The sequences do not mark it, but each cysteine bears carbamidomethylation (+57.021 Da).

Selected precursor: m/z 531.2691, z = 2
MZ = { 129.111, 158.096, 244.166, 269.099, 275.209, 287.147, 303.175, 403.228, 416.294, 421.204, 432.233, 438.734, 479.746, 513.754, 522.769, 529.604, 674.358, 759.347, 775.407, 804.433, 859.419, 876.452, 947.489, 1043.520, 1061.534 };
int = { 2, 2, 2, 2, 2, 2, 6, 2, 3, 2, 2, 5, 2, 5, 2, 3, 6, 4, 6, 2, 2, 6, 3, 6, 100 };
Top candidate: NATTNKEQR (confident, 99%)
Molecular formula: C41H72N16O17
Mass error: -2.3 ppm
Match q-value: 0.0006
Order not shown by the fragments: N5-E7, Q8-R9
Peaks accounted for:
1061.53: precursor
876.45: y7
303.18: y2
775.41: y6
674.36: y5
438.73: y7++
947.49: y8
859.42: y7-NH3

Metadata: Conditions of this sample: organism: Schwanniomyces etchellsii; strain: CECT 11406; material: yeast cells. Cleaved with trypsin. Source instrument: TripleTOF 6600+.